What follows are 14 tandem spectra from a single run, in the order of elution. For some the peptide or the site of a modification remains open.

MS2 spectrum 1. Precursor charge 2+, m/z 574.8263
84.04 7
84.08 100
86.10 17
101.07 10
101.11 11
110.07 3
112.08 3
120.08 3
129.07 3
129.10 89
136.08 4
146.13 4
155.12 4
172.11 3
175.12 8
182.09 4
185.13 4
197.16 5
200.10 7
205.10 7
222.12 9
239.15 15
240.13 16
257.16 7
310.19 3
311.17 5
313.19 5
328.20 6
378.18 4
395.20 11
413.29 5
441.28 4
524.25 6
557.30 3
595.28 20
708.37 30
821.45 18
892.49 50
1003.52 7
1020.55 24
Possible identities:
* KQAIIAEYGR	secure, 99%
Fragment annotation:
m/z 175.12: y1
m/z 395.20: y3
m/z 524.25: y4
m/z 595.28: y5
m/z 708.37: y6
m/z 821.45: y7
m/z 892.49: y8
m/z 1020.55: y9
m/z 257.16: b2
m/z 328.20: b3
m/z 441.28: b4
m/z 378.18: y3-NH3
m/z 1003.52: y9-NH3
m/z 239.15: b2-H2O
m/z 240.13: b2-NH3
m/z 310.19: b3-H2O
m/z 311.17: b3-NH3
m/z 101.11: a1
m/z 413.29: a4
m/z 172.11: internal-QA-CO
m/z 185.13: internal-AI
m/z 200.10: internal-QA
m/z 313.19: internal-QAI
m/z 84.04: immonium E-H2O
m/z 84.08: immonium K-NH3
m/z 86.10: immonium L/I
m/z 101.07: immonium Q
m/z 136.08: immonium Y

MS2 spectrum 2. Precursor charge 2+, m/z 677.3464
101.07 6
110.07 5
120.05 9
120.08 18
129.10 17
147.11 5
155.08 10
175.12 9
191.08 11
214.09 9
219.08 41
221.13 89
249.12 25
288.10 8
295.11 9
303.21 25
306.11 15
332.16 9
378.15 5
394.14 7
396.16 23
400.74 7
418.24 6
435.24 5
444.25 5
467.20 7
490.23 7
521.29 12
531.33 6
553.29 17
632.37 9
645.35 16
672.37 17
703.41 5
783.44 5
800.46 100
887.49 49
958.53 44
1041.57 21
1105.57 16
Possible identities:
* TFM[Oxidation]ASPATIDRK	secure, 99%
Fragment annotation:
m/z 147.11: y1
m/z 303.21: y2
m/z 418.24: y3
m/z 531.33: y4
m/z 632.37: y5
m/z 703.41: y6
m/z 800.46: y7
m/z 400.74: y7 2+
m/z 887.49: y8
m/z 444.25: y8 2+
m/z 958.53: y9
m/z 1105.57: y10
m/z 553.29: y10 2+
m/z 249.12: b2
m/z 396.16: b3
m/z 467.20: b4
m/z 129.10: y1-H2O
m/z 783.44: y7-NH3
m/z 435.24: y8-H2O 2+
m/z 1041.57: y10-CH4SO
m/z 521.29: y10-CH4SO 2+
m/z 332.16: b3-CH4SO
m/z 378.15: b3-H2O
m/z 490.23: b5-CH4SO
m/z 221.13: a2
m/z 645.35: prec-CH4SO 2+
m/z 191.08: internal-M[Oxidation]A-CO
m/z 219.08: internal-M[Oxidation]A
m/z 288.10: internal-M[Oxidation]AS-H2O
m/z 295.11: internal-FM[Oxidation]
m/z 306.11: internal-M[Oxidation]AS
m/z 120.08: immonium F

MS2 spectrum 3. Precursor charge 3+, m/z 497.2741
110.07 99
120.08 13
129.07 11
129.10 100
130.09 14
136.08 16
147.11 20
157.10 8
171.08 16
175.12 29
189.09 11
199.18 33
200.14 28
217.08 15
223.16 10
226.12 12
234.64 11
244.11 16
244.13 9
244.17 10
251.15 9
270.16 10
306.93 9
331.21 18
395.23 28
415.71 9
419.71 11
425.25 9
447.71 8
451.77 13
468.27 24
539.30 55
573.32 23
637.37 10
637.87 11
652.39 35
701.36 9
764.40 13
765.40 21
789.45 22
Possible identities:
* TDKGWIHIAHGVR	secure, 99%
Fragment annotation:
m/z 175.12: y1
m/z 331.21: y3
m/z 468.27: y4
m/z 234.64: y4 2+
m/z 539.30: y5
m/z 270.16: y5 2+
m/z 652.39: y6
m/z 789.45: y7
m/z 395.23: y7 2+
m/z 451.77: y8 2+
m/z 573.32: y10 2+
m/z 637.37: y11 2+
m/z 425.25: y11 3+
m/z 217.08: b2
m/z 701.36: b6
m/z 419.71: b7 2+
m/z 189.09: a2
m/z 129.10: internal-GV-CO
m/z 157.10: internal-GV
m/z 223.16: internal-IH-CO
m/z 244.11: internal-GW
m/z 244.13: internal-DK
m/z 251.15: internal-IH
m/z 110.07: immonium H
m/z 637.87: y11 2+ isotope

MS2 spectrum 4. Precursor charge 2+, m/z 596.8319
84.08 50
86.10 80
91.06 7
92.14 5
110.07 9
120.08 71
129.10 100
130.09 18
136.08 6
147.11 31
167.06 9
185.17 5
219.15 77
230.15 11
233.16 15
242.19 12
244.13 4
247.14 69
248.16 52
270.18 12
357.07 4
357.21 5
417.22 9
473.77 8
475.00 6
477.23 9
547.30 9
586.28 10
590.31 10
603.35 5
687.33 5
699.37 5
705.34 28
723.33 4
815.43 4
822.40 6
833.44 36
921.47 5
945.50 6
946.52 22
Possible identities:
* VFIKDINDTK	secure, 99%
Fragment annotation:
m/z 147.11: y1
m/z 248.16: y2
m/z 477.23: y4
m/z 590.31: y5
m/z 705.34: y6
m/z 833.44: y7
m/z 417.22: y7 2+
m/z 946.52: y8
m/z 473.77: y8 2+
m/z 547.30: y9 2+
m/z 247.14: b2
m/z 603.35: b5
m/z 945.50: b8
m/z 129.10: y1-H2O
m/z 130.09: y1-NH3
m/z 230.15: y2-H2O
m/z 687.33: y6-H2O
m/z 815.43: y7-H2O
m/z 219.15: a2
m/z 242.19: internal-IK
m/z 244.13: internal-KD
m/z 357.21: internal-IKD
m/z 84.08: immonium K-NH3
m/z 86.10: immonium L/I
m/z 120.08: immonium F

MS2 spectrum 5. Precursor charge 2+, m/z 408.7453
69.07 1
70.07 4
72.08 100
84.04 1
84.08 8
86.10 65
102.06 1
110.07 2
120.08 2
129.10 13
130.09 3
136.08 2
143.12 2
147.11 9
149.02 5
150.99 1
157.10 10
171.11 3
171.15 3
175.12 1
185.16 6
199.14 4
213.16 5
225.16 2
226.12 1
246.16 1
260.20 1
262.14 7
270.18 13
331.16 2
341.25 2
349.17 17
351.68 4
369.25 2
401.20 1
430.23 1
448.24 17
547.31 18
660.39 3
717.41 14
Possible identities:
* VGIVVSDK	secure, 99%
Fragment annotation:
m/z 147.11: y1
m/z 262.14: y2
m/z 349.17: y3
m/z 448.24: y4
m/z 547.31: y5
m/z 660.39: y6
m/z 717.41: y7
m/z 157.10: b2
m/z 270.18: b3
m/z 369.25: b4
m/z 130.09: y1-NH3
m/z 331.16: y3-H2O
m/z 430.23: y4-H2O
m/z 129.10: a2
m/z 341.25: a4
m/z 143.12: internal-GI-CO
m/z 171.11: internal-GI
m/z 171.15: internal-VV-CO
m/z 185.16: internal-IV-CO
m/z 199.14: internal-VV
m/z 213.16: internal-IV
m/z 401.20: internal-VVSD
m/z 72.08: immonium V
m/z 84.08: immonium K-NH3
m/z 86.10: immonium L/I

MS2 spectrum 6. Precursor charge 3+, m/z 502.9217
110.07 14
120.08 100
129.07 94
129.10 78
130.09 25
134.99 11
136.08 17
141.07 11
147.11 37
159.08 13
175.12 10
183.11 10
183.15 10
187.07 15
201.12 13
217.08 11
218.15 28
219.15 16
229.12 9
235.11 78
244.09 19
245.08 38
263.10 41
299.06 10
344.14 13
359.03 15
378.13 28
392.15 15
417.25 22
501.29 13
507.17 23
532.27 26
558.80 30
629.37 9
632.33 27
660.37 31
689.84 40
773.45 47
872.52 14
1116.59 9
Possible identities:
* GADFDEVLKDAQAK	secure, 99%
Fragment annotation:
m/z 147.11: y1
m/z 218.15: y2
m/z 417.25: y4
m/z 532.27: y5
m/z 660.37: y6
m/z 773.45: y7
m/z 872.52: y8
m/z 501.29: y9 2+
m/z 1116.59: y10
m/z 558.80: y10 2+
m/z 632.33: y11 2+
m/z 689.84: y12 2+
m/z 129.07: b2
m/z 244.09: b3
m/z 129.10: y1-H2O
m/z 130.09: y1-NH3
m/z 201.12: y2-NH3
m/z 159.08: internal-AD-CO
m/z 187.07: internal-AD
m/z 217.08: internal-DE-CO
m/z 229.12: internal-EV
m/z 235.11: internal-DF-CO
m/z 245.08: internal-DE
m/z 263.10: internal-DF
m/z 344.14: internal-DEV
m/z 378.13: internal-DFD
m/z 392.15: internal-FDE
m/z 507.17: internal-DFDE
m/z 120.08: immonium F

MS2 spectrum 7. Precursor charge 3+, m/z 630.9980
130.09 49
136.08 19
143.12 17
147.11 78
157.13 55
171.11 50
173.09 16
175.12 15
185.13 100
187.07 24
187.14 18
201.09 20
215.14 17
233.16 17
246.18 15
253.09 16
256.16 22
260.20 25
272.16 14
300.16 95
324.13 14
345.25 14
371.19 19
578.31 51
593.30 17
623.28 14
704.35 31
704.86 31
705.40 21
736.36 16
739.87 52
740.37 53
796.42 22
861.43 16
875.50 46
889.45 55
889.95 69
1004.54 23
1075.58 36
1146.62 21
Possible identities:
* IGEIAHDFRFEASGTLK	secure, 99%
Fragment annotation:
m/z 147.11: y1
m/z 260.20: y2
m/z 578.31: y10 2+
m/z 704.35: y12 2+
m/z 739.87: y13 2+
m/z 796.42: y14 2+
m/z 889.45: y16 2+
m/z 593.30: y16 3+
m/z 171.11: b2
m/z 300.16: b3
m/z 736.36: b7
m/z 130.09: y1-NH3
m/z 143.12: a2
m/z 272.16: a3
m/z 157.13: internal-IA-CO
m/z 173.09: internal-EA-CO
m/z 185.13: internal-IA
m/z 187.07: internal-GE
m/z 187.14: internal-TL-CO
m/z 201.09: internal-EA
m/z 215.14: internal-TL
m/z 253.09: internal-HD
m/z 324.13: internal-AHD
m/z 371.19: internal-GEIA
m/z 704.86: y12 2+ isotope
m/z 740.37: y13 2+ isotope
m/z 889.95: y16 2+ isotope

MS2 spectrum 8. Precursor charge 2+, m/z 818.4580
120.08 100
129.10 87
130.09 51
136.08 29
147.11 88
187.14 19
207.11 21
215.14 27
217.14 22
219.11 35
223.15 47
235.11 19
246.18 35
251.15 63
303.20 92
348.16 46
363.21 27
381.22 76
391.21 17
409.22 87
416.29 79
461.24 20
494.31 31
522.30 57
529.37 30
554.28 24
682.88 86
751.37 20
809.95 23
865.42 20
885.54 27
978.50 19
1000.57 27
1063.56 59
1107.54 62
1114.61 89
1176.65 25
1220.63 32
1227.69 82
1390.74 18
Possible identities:
* GTLHLNDNLEILGVK	secure, 99%
Fragment annotation:
m/z 147.11: y1
m/z 246.18: y2
m/z 303.20: y3
m/z 416.29: y4
m/z 529.37: y5
m/z 885.54: y8
m/z 1000.57: y9
m/z 1114.61: y10
m/z 1227.69: y11
m/z 682.88: y12 2+
m/z 409.22: b4
m/z 522.30: b5
m/z 751.37: b7
m/z 865.42: b8
m/z 978.50: b9
m/z 1107.54: b10
m/z 554.28: b10 2+
m/z 1220.63: b11
m/z 1390.74: b13
m/z 129.10: y1-H2O
m/z 130.09: y1-NH3
m/z 391.21: b4-H2O
m/z 381.22: a4
m/z 494.31: a5
m/z 809.95: prec-NH3 2+
m/z 187.14: internal-TL-CO
m/z 215.14: internal-TL
m/z 223.15: internal-LH-CO
m/z 251.15: internal-LH

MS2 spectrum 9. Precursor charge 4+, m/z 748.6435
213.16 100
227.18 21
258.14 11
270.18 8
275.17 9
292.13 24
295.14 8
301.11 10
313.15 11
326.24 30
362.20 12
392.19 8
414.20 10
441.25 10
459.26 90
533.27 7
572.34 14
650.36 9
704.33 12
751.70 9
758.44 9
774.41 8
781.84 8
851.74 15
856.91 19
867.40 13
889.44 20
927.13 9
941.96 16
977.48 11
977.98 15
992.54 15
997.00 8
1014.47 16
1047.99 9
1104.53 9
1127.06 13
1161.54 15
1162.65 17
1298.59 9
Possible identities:
* VLILGQDPYHNENQAHGLSFSVLPSQK	secure, 99%
Fragment annotation:
m/z 275.17: y2
m/z 362.20: y3
m/z 459.26: y4
m/z 572.34: y5
m/z 758.44: y7
m/z 992.54: y9
m/z 1162.65: y11
m/z 650.36: y12 2+
m/z 997.00: y18 2+
m/z 1127.06: y20 2+
m/z 751.70: y20 3+
m/z 851.74: y23 3+
m/z 889.44: y24 3+
m/z 927.13: y25 3+
m/z 213.16: b2
m/z 326.24: b3
m/z 258.14: y2-NH3
m/z 441.25: y4-H2O
m/z 227.18: internal-LI
m/z 295.14: internal-PSQ-H2O
m/z 301.11: internal-GQD
m/z 313.15: internal-PSQ
m/z 414.20: internal-LGQD

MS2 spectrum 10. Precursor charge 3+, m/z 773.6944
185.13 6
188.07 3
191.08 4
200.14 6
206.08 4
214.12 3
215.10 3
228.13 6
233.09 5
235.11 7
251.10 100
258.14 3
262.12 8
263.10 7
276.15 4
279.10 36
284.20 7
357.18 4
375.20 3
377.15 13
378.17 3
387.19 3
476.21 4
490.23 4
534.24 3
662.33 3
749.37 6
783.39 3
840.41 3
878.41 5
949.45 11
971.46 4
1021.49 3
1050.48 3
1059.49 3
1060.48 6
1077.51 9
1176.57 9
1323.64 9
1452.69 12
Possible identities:
* DYVDFNIEFVQAESKEEEK	secure, 99%
Fragment annotation:
m/z 276.15: y2
m/z 534.24: y4
m/z 662.33: y5
m/z 749.37: y6
m/z 878.41: y7
m/z 949.45: y8
m/z 1077.51: y9
m/z 1176.57: y10
m/z 1323.64: y11
m/z 1452.69: y12
m/z 783.39: y13 2+
m/z 840.41: y14 2+
m/z 971.46: y16 2+
m/z 279.10: b2
m/z 378.17: b3
m/z 258.14: y2-H2O
m/z 387.19: y3-H2O
m/z 1059.49: y9-H2O
m/z 1060.48: y9-NH3
m/z 251.10: a2
m/z 200.14: internal-NI-CO
m/z 215.10: internal-VD
m/z 228.13: internal-NI
m/z 235.11: internal-DF-CO
m/z 262.12: internal-FN
m/z 263.10: internal-DF
m/z 357.18: internal-NIE
m/z 375.20: internal-FNI
m/z 377.15: internal-DFN
m/z 476.21: internal-VDFN
m/z 490.23: internal-DFNI

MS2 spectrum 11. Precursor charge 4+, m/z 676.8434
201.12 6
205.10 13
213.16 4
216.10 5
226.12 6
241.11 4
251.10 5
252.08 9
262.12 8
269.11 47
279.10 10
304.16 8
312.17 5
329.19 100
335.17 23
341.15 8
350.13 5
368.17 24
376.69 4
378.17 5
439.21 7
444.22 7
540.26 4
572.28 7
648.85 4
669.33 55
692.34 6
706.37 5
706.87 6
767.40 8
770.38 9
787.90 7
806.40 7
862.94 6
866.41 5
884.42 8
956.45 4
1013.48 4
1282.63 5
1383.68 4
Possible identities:
* MHVATTTVDKLVDYVFNTPQDPGR	secure, 99%
Fragment annotation:
m/z 329.19: y3
m/z 444.22: y4
m/z 572.28: y5
m/z 669.33: y6
m/z 335.17: y6 2+
m/z 770.38: y7
m/z 884.42: y8
m/z 269.11: b2
m/z 368.17: b3
m/z 439.21: b4
m/z 540.26: b5
m/z 956.45: b9
m/z 648.85: b12 2+
m/z 706.37: b13 2+
m/z 787.90: b14 2+
m/z 312.17: y3-NH3
m/z 376.69: y7-H2O 2+
m/z 866.41: y8-H2O
m/z 1013.48: y9-H2O
m/z 241.11: a2
m/z 201.12: internal-TV
m/z 213.16: internal-LV
m/z 216.10: internal-NT
m/z 226.12: internal-PQ
m/z 251.10: internal-DY-CO
m/z 262.12: internal-FN
m/z 279.10: internal-DY
m/z 341.15: internal-PQD
m/z 378.17: internal-VDY
Apparently also in the isolation window: FGVLDITGDETITSFREK, charge 3, m/z 676.68; its peaks: b2 205.10, b3 304.16, y6 767.40, y11 1282.63, y12 1383.68

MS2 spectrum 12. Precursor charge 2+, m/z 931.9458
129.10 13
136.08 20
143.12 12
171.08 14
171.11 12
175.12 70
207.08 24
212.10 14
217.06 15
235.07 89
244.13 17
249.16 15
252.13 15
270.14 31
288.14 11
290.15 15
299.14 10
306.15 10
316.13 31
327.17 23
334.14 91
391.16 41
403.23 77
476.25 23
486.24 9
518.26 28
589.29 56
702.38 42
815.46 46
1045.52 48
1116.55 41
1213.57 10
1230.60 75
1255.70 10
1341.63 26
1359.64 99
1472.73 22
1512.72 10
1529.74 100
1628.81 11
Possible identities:
* M[Oxidation]SVGIENADDIIADLDR	secure, 99%
Fragment annotation:
m/z 175.12: y1
m/z 290.15: y2
m/z 403.23: y3
m/z 518.26: y4
m/z 589.29: y5
m/z 702.38: y6
m/z 815.46: y7
m/z 1045.52: y9
m/z 1116.55: y10
m/z 1230.60: y11
m/z 1359.64: y12
m/z 1472.73: y13
m/z 1529.74: y14
m/z 1628.81: y15
m/z 235.07: b2
m/z 334.14: b3
m/z 391.16: b4
m/z 1213.57: y11-NH3
m/z 1341.63: y12-H2O
m/z 1512.72: y14-NH3
m/z 171.08: b2-CH4SO
m/z 217.06: b2-H2O
m/z 270.14: b3-CH4SO
m/z 316.13: b3-H2O
m/z 327.17: b4-CH4SO
m/z 486.24: b5-H2O
m/z 207.08: a2
m/z 306.15: a3
m/z 143.12: internal-GI-CO
m/z 171.11: internal-GI
m/z 244.13: internal-SVG

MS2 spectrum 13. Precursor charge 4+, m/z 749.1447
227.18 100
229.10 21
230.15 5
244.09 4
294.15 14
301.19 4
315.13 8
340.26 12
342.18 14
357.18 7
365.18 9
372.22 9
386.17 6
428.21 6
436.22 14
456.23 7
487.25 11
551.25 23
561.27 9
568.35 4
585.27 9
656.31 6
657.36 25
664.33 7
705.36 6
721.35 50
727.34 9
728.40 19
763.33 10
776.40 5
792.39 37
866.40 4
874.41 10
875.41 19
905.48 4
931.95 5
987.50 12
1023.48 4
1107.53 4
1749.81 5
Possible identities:
* ILIPMINEAAFIKM[Oxidation]EGVSDIAGIDAAM[Oxidation]K	favoured, 80%
* ILIPM[Oxidation]INEAAFIKMEGVSDIAGIDAAM[Oxidation]K	outside chance, 5%
These differ only in where the modification sits.
Fragment annotation (best match):
m/z 294.15: y2
m/z 365.18: y3
m/z 436.22: y4
m/z 551.25: y5
m/z 664.33: y6
m/z 721.35: y7
m/z 792.39: y8
m/z 905.48: y9
m/z 1107.53: y11
m/z 227.18: b2
m/z 340.26: b3
m/z 568.35: b5
m/z 230.15: y2-CH4SO
m/z 301.19: y3-CH4SO
m/z 372.22: y4-CH4SO
m/z 487.25: y5-CH4SO
m/z 657.36: y7-CH4SO
m/z 728.40: y8-CH4SO
m/z 229.10: internal-PM
m/z 244.09: internal-NE
m/z 315.13: internal-NEA
m/z 342.18: internal-IPM
m/z 357.18: internal-INE
m/z 386.17: internal-NEAA
m/z 428.21: internal-INEA
m/z 456.23: internal-PMIN
m/z 585.27: internal-PMINE
m/z 656.31: internal-PMINEA

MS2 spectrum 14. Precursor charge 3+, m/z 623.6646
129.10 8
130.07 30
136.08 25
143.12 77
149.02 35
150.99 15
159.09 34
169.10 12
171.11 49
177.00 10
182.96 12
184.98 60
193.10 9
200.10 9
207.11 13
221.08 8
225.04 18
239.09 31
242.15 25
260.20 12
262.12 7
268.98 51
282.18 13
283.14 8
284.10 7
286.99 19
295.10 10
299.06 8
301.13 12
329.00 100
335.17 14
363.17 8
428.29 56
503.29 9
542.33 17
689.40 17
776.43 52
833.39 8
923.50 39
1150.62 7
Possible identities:
* AVAAGYWNLFSFNPALK	secure, 99%
Fragment annotation:
m/z 260.20: y2
m/z 428.29: y4
m/z 542.33: y5
m/z 689.40: y6
m/z 776.43: y7
m/z 923.50: y8
m/z 1150.62: y10
m/z 171.11: b2
m/z 242.15: b3
m/z 833.39: b8
m/z 129.10: y1-H2O
m/z 143.12: a2
m/z 169.10: internal-PA
m/z 200.10: internal-AAG
m/z 262.12: internal-FN
m/z 282.18: internal-PAL
m/z 283.14: internal-NPA
m/z 301.13: internal-WN
m/z 363.17: internal-AAGY
m/z 136.08: immonium Y
m/z 159.09: immonium W

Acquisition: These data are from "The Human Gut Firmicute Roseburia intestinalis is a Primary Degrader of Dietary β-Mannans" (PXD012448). The sample is from Roseburia intestinalis L1-82. Mid-exponential cultures; bead-beating lysis, TCA precipitation, SDS-PAGE cut into five slices, in-gel tryptic digestion, C18 ZipTip desalting; nanoLC-MS/MS on Q Exactive; MaxQuant label-free quantification. The sample: strain: L1-82; genome: PRJNA30005; medium: YCFA with 0.5% acetylated galactoglucomannan; time: mid-exponential phase. Enzyme used for proteolysis: trypsin. Recorded with HCD fragmentation (instrument: Q Exactive).